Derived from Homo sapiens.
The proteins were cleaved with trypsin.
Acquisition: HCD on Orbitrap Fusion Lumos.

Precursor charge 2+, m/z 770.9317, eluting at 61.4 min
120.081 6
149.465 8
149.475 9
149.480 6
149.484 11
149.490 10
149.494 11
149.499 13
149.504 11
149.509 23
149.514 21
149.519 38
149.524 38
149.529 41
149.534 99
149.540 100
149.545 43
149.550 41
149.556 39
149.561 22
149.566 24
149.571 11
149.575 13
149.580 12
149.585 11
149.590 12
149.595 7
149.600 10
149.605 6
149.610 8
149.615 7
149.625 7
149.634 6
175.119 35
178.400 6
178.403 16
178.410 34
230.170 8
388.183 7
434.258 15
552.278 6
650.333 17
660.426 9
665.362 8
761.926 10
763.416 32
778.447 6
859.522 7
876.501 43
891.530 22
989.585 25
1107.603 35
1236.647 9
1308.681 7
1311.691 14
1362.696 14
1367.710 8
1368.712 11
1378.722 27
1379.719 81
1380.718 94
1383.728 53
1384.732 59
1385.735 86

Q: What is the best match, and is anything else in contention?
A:
* [TMTpro]-ESELLLFTER, probability 0.99

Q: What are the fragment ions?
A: y1 at 175.119, y4 at 552.278, y5 at 665.362, y6 at 778.447, y7 at 891.530, y9 at 1107.603, b1 at 434.258, b3 at 650.333, b4 at 763.416, b5 at 876.501, b6 at 989.585, y3-NH3 at 388.183, precursor-H2O++ at 761.926, immonium F at 120.081

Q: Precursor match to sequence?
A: The mass error is +1.3 ppm, as the calculated m/z is 770.9307.